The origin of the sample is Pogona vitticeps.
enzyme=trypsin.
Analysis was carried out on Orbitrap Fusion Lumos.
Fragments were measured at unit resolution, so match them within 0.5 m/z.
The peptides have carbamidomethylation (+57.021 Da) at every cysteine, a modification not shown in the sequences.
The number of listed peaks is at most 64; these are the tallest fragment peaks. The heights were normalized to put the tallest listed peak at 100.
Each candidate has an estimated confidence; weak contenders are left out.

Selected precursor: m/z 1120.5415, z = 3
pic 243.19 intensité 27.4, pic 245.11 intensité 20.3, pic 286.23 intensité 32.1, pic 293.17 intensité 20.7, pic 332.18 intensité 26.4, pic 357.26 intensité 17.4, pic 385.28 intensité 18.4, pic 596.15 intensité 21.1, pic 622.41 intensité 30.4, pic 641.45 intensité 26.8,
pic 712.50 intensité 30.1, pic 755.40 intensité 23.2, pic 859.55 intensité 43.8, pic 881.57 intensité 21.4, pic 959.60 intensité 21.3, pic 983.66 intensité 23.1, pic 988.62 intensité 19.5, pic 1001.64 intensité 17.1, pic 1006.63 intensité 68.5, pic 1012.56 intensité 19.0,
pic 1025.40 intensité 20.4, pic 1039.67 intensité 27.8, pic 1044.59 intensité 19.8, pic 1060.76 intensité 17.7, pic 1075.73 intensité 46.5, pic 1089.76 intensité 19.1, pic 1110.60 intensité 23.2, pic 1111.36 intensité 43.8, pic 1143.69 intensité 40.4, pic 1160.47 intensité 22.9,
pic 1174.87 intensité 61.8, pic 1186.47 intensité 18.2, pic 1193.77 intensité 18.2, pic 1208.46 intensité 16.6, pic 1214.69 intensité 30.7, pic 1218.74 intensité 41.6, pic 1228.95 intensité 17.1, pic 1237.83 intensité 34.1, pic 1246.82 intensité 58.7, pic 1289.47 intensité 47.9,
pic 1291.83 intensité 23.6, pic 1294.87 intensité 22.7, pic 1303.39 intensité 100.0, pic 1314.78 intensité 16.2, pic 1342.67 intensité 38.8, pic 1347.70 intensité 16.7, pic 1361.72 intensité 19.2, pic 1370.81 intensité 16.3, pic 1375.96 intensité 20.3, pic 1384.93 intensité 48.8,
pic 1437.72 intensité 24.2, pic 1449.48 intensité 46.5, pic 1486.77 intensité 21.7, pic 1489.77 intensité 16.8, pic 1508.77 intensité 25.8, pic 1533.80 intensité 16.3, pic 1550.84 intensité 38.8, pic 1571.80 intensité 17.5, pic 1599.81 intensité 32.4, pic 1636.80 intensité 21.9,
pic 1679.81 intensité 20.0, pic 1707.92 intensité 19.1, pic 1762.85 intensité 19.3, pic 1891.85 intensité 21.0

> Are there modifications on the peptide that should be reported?
No, none.

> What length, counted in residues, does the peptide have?
Residue count: 30.

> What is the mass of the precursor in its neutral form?
3358.603 Da = 3 × (m/z − 1.00728).

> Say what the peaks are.
- b24++, 1303.39
- b9+, 1006.63
- b21++, 1174.87
- b23++, 1246.82
- b25++, 1384.93
- b26++, 1449.48
- b8+, 859.55
- b11+, 1218.74
- b23-H2O++, 1237.83
- b3+, 286.23
- b7+, 712.50
- b18++, 1039.67
- y2-H2O+, 243.19
- b6+, 641.45
- y6+, 755.40
- b20++, 1110.60
- b25-H2O++, 1375.96
- y15+, 1679.81
- b9-H2O+, 988.62
- y9+, 1012.56
- b4+, 385.28
- b12+, 1347.70
- b14+, 1533.80

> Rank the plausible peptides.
{"GLDVKQAFFPDEGEFQRLAAQSGLYESDEL": "very high"}

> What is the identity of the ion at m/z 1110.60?
m/z 1110.60 is assigned as b20++, that is, the first 20 residues (GLDVKQAFFPDEGEFQRLAA), charge 2+.

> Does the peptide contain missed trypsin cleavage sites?
The peptide has 2, after K5 and R17.

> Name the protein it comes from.
Myotilin isoform X1 (MYOT, A0ABM5FLE2), residues 609 to 638.